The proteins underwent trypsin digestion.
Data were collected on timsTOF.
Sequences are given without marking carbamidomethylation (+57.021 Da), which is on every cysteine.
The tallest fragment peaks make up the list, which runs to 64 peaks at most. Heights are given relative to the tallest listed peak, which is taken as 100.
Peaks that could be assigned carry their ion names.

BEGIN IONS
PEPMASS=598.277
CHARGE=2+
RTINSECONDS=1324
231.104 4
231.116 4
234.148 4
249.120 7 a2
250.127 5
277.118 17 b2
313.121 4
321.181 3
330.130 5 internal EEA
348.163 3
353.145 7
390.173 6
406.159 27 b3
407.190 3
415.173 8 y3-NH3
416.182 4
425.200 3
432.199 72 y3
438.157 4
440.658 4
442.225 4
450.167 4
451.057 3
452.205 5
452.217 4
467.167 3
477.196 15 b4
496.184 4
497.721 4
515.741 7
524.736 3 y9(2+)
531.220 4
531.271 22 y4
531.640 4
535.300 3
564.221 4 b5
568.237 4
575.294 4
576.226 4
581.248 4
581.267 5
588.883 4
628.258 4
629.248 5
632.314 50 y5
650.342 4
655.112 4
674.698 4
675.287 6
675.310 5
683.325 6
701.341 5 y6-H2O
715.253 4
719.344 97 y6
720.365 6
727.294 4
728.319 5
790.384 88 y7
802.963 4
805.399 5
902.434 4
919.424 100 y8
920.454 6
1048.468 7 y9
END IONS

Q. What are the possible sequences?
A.
1) FEEASTVPCR [very high, 99%]

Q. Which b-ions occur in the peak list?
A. b2, b3, b4 and b5.

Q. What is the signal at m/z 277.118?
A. m/z 277.118 is b2: the first 2 residues (FE), charge 1+.

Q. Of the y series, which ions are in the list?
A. y3, y4, y5, y6, y7, y8 and y9.

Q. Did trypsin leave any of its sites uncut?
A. No missed sites.